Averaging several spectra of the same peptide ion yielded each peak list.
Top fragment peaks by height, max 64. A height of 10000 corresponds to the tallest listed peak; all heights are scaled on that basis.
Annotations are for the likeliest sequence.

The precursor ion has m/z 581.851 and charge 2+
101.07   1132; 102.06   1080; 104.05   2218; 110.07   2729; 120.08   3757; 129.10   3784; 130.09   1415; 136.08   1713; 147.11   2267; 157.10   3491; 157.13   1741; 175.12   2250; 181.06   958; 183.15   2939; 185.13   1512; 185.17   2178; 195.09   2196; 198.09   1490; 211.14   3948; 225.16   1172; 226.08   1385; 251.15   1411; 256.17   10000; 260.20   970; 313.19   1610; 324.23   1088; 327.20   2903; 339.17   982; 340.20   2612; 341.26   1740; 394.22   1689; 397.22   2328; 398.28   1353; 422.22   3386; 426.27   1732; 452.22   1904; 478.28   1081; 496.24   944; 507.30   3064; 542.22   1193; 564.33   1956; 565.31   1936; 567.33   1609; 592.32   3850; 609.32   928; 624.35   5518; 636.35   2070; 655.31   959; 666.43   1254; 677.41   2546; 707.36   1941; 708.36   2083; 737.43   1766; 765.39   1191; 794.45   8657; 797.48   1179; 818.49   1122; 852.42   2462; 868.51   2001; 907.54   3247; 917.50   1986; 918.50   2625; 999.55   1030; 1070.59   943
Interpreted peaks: 340.20 y3 +HIA | 397.22 y4 +G | 567.33 y6 +GL | 624.35 y7 +G | 737.43 y8 +I | 794.45 y9 +G | 907.54 y10 +I | 157.10 b2 +VG | 256.17 b3 +V | 426.27 b5 +IG | 185.13 y2-H2O | 129.10 a2 | 398.28 a5 | 327.20 internal-GVIG | 110.07 imm(H)
Peptide call: VGVIGIGGLGHIA, 99%
Modifications: none | Matched intensity: 37% | From protein: Aldehyde reductase Ahr (ahr, P27250) | Taxon: Escherichia coli | Residues the ladder does not order: V1-G2, G8-L9, H11-A13

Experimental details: Origin (species): Escherichia coli. The method of fragmentation was HCD.